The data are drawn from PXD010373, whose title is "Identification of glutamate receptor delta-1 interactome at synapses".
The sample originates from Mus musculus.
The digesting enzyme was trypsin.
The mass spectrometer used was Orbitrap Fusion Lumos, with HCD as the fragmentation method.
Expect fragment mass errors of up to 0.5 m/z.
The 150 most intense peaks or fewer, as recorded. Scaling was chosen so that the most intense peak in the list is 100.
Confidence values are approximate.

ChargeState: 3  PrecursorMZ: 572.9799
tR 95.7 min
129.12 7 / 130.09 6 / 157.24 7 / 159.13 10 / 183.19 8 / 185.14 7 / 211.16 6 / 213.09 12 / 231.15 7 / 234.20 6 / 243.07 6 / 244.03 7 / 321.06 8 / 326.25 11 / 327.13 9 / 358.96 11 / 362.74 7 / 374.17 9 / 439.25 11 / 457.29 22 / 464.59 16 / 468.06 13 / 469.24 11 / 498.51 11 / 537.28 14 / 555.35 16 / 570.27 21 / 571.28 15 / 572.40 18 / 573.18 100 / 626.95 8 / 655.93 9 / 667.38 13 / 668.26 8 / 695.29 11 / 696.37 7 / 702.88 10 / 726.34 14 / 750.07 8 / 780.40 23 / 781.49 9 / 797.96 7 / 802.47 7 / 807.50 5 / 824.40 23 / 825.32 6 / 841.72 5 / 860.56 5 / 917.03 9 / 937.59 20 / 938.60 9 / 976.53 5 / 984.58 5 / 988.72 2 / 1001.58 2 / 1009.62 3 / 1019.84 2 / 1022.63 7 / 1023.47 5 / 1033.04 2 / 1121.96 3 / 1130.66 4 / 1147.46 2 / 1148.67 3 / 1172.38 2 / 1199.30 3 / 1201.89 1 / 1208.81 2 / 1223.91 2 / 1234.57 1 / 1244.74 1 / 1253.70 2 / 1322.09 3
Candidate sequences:
#1 MPEVIPILEVQFSSK 0.99
Modifications: none
Monoisotopic mass: 1715.9168 Da
Precursor mass error: +0.6 ppm
Share of listed intensity explained: 31%
Bond coverage: 9 of 14
Organism: Mus musculus
Precursor neutral mass: 1715.918 Da
Stretches of unproven order: M1-V4, V10-Q11, S14-K15
Annotated peaks:
| m/z | ion |
|---|---|
| 129.12 | y1-H2O |
| 211.16 | b2-H2O |
| 234.20 | y2 |
| 321.06 | y3 |
| 457.29 | b4 |
| 468.06 | y4 |
| 570.27 | b5 |
| 667.38 | b6 |
| 695.29 | y6 |
| 780.40 | b7 |
| 781.49 | b7 M+1 |
| 824.40 | y7 |
| 825.32 | y7 M+1 |
| 937.59 | y8 |
| 938.60 | y8 M+1 |
| 1022.63 | b9 |
| 1023.47 | b9 M+1 |
| 1130.66 | y10-NH3 |
| 1147.46 | y10 |